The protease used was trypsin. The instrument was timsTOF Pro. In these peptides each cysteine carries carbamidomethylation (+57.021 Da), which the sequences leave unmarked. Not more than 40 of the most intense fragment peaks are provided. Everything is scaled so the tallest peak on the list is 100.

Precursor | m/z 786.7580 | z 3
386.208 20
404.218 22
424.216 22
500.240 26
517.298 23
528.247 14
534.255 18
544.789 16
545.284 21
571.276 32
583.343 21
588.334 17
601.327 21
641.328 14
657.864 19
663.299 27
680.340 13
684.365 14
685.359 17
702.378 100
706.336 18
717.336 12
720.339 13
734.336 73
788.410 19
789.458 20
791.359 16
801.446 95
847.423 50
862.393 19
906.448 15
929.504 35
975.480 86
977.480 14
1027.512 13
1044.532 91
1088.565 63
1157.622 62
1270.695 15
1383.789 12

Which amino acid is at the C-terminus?
Lysine [K].

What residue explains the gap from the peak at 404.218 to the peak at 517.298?
The two peaks differ by 113.080; this matches leucine or isoleucine (L/I), residue mass 113.084.

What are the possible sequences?
IAEADAYLQLLIDQVNALEQK, probability 0.99

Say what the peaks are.
404.218: y3
517.298: y4
588.334: y5
702.378: y6
801.446: y7
929.504: y8
1044.532: y9
1157.622: y10
1270.695: y11
1383.789: y12
500.240: b5
571.276: b6
734.336: b7
847.423: b8
975.480: b9
1088.565: b10
386.208: y3-H2O
684.365: y6-H2O
685.359: y6-NH3
1027.512: y9-NH3

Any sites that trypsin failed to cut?
No site was missed.